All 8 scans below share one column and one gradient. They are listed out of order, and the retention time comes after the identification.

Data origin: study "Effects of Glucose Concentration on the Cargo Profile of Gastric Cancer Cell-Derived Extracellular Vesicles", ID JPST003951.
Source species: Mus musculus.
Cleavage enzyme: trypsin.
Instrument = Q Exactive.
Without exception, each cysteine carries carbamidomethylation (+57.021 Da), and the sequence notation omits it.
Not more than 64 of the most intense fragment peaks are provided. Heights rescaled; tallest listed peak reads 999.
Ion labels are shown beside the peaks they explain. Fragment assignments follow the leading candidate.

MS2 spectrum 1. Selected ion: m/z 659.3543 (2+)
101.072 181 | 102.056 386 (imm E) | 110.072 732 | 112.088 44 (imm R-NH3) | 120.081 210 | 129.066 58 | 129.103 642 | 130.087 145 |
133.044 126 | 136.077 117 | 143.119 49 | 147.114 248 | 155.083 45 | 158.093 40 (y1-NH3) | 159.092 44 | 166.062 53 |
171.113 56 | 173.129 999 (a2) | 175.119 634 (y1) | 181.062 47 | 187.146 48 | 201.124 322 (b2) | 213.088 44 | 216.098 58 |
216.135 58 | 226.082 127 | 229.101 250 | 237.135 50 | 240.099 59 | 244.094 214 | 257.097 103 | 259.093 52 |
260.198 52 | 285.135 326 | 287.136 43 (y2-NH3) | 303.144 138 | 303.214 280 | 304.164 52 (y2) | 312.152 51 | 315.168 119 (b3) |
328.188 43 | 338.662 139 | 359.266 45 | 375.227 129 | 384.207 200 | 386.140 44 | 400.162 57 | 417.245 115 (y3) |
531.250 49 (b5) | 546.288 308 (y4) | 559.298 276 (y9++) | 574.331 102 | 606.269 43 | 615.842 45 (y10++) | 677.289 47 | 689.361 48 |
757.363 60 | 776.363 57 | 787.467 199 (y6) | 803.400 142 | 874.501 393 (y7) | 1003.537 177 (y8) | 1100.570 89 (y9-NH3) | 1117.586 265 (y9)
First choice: SLNESKIEIER
Reliability: 99%
RT (min): 17.7

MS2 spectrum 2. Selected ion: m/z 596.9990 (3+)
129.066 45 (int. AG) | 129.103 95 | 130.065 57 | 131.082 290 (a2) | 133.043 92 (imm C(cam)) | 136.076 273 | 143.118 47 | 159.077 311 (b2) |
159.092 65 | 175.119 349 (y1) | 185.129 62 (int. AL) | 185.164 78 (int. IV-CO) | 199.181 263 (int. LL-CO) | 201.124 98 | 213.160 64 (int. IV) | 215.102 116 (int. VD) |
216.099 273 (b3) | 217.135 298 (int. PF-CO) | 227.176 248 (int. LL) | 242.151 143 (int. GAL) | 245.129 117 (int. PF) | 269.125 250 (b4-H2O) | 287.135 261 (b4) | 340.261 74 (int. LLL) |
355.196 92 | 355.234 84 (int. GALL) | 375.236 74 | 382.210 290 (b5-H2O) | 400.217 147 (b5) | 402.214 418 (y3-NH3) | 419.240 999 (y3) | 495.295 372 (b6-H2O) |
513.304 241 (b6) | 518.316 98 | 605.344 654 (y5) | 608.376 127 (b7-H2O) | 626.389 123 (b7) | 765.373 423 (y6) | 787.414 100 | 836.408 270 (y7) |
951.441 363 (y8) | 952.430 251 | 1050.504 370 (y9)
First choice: SAGALLLIVDACSVPFR
Reliability: 99%
RT (min): 67.6

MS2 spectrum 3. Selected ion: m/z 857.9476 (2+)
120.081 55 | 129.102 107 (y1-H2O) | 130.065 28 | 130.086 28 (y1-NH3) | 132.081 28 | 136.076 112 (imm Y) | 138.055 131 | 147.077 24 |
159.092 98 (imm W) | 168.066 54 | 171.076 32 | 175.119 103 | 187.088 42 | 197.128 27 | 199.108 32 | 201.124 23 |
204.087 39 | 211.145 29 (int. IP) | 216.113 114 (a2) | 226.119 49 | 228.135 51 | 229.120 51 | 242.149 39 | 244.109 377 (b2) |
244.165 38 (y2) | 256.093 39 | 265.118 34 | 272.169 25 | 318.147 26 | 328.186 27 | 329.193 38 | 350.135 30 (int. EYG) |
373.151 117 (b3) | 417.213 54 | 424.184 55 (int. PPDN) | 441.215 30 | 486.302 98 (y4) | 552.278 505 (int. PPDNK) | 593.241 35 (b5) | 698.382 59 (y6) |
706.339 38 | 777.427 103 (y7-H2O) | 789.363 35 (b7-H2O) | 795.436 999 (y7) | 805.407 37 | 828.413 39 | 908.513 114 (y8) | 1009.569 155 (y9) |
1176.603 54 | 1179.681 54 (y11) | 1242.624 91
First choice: GWEYGITIPPDNKPK
Reliability: 99%
RT (min): 37.8

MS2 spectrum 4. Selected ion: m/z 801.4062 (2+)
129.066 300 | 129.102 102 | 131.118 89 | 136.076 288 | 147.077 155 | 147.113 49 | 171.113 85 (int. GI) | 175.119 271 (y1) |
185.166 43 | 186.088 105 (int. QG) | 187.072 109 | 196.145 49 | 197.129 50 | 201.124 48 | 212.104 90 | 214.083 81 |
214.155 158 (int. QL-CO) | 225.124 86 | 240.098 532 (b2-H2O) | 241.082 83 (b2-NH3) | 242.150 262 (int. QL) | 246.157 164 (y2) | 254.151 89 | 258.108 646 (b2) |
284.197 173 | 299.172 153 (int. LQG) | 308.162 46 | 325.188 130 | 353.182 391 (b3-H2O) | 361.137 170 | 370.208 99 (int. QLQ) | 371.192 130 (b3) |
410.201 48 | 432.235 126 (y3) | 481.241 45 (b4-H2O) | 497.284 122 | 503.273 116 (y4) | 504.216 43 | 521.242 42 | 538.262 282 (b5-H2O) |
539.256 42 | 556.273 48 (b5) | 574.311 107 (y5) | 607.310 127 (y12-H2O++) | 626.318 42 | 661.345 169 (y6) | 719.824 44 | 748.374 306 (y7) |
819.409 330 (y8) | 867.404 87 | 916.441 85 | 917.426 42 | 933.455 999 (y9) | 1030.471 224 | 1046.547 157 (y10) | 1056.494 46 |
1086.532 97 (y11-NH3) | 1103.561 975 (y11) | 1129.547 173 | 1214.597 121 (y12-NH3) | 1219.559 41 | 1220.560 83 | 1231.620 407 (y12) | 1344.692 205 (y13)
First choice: EQLQGINASSAAWAR
Reliability: 99%
RT (min): 32.9

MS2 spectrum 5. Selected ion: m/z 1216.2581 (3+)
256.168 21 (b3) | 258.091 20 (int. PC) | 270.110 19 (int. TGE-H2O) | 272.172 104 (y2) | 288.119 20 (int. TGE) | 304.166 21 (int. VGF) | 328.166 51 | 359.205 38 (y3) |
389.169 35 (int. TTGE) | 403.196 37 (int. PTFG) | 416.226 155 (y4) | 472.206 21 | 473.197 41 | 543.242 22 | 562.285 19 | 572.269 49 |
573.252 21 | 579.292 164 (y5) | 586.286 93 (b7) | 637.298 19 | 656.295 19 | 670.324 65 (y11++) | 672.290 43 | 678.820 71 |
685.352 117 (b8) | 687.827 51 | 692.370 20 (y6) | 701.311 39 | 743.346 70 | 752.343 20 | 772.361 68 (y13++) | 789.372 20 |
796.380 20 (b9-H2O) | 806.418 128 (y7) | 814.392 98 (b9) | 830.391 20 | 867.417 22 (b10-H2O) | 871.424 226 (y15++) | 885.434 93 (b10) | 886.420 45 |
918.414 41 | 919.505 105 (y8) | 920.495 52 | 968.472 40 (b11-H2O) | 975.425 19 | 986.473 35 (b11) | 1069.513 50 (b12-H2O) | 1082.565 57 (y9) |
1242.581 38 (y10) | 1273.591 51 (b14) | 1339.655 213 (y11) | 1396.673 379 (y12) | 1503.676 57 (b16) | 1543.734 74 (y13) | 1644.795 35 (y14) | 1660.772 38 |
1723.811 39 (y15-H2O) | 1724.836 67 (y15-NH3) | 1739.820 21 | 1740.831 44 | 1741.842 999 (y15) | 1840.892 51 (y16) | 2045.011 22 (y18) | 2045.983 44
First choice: IAASGGEVEATTGETEVGFVPTFGPCYLNLYGSPR
Reliability: 99%
RT (min): 66.2

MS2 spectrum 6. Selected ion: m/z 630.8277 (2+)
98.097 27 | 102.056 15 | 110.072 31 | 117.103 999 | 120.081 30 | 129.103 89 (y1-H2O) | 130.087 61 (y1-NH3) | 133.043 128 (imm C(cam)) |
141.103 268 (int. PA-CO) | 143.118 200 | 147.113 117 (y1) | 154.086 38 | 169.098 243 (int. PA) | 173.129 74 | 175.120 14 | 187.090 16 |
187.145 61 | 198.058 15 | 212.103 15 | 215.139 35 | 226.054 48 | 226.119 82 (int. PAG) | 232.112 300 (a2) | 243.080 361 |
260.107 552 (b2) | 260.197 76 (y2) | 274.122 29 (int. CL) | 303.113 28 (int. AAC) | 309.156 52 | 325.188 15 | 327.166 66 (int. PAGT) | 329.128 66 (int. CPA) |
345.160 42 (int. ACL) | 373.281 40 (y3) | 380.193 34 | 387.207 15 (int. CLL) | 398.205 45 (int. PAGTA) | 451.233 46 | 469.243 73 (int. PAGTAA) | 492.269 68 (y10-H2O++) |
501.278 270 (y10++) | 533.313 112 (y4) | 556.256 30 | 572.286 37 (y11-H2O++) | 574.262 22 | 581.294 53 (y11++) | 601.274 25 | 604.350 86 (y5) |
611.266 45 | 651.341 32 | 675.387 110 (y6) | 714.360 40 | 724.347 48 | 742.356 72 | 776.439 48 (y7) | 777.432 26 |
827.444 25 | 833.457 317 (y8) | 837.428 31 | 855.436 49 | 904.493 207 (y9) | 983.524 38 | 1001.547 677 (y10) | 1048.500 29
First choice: VCPAGTAACLLK
Reliability: 99%
RT (min): 31.1

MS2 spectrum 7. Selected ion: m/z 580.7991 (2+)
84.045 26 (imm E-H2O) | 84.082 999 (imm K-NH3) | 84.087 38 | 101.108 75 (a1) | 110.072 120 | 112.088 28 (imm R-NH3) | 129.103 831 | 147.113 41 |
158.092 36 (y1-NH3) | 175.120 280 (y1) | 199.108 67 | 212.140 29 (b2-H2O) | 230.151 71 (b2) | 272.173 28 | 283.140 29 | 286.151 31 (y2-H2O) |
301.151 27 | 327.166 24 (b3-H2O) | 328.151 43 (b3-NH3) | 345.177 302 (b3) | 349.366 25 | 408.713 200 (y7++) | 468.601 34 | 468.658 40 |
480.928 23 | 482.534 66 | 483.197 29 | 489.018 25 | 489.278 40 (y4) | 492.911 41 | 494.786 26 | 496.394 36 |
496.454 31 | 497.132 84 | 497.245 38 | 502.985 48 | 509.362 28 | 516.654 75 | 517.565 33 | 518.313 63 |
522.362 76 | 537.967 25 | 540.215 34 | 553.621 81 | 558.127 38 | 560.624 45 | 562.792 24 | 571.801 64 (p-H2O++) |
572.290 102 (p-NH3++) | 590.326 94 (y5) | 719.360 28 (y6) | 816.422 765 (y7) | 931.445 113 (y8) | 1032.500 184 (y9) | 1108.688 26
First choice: KTDPETGKER
Reliability: 99%
RT (min): 4.7

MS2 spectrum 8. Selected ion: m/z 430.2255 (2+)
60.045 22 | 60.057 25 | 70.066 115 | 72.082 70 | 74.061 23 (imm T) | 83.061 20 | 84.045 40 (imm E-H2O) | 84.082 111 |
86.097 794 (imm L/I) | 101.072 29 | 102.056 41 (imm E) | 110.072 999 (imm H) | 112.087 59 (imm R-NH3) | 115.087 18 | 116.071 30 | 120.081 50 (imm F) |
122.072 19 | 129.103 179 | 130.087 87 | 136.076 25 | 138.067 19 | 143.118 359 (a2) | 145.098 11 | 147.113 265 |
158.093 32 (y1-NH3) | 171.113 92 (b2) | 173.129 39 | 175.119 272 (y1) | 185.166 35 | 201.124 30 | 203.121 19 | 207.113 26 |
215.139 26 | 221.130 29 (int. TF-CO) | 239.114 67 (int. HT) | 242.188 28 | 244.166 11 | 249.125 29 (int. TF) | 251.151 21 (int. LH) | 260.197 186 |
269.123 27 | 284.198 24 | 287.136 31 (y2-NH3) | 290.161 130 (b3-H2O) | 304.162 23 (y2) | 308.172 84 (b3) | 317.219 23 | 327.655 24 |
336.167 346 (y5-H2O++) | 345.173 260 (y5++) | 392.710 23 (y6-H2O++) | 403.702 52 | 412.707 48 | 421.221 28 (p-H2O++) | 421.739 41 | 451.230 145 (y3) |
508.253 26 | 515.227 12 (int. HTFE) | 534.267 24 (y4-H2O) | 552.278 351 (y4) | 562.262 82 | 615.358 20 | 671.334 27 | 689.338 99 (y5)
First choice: GLHTFER
Reliability: 99%
RT (min): 9.4